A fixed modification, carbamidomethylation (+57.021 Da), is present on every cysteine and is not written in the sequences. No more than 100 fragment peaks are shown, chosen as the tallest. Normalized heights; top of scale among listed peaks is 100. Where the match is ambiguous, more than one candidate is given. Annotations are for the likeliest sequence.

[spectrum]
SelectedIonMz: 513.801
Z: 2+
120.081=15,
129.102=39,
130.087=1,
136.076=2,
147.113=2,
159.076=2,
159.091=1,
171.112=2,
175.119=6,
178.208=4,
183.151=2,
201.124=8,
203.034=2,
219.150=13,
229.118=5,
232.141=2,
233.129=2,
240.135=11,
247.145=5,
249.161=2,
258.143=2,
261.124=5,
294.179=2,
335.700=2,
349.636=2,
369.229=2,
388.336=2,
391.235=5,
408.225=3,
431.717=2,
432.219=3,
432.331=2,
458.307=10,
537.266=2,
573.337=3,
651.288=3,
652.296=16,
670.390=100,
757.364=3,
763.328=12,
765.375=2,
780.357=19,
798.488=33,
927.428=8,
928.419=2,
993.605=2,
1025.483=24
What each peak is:
| m/z | ion |
|---|---|
| 175.12 | y1 +R |
| 232.14 | y2 +G |
| 458.31 | y4 +IL |
| 573.34 | y5 +D |
| 670.39 | y6 +P |
| 335.70 | y6^2+ |
| 798.49 | y7 +K |
| 229.12 | b2 +VE |
| 391.24 | y7-NH3^2+ |
| 201.12 | a2 |
| 171.11 | internal LG |
| 240.14 | internal EK-H2O |
| 258.14 | internal EK |
Suggested sequence: VEKPDILGR
Confidence in the match: 99%
Calculated mass: 1025.5869 Da
Explained intensity: 48%
Backbone bonds with an ion: 6 of 8
Protein: Mitochondrial import inner membrane translocase subunit TIM50 (LOC113503506, A0A7E5WMG0)
Location: 54-62
Stretches of unproven order: V1-E2

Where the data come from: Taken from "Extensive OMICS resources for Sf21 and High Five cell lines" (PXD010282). The study covers Spodoptera frugiperda and Trichoplusia ni. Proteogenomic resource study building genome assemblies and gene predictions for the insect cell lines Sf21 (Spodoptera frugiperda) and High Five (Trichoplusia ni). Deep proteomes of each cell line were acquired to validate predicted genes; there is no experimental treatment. Sample details: strain: High Five; material: cells; extract: tryptic peptides, high pH reversed-phase prefractionated; method: MaxQuant Andromeda peak list, HCD FTMS. Digestion: trypsin. Fragment m/z values are singly charged equivalents where a charge could be assigned, and as recorded otherwise.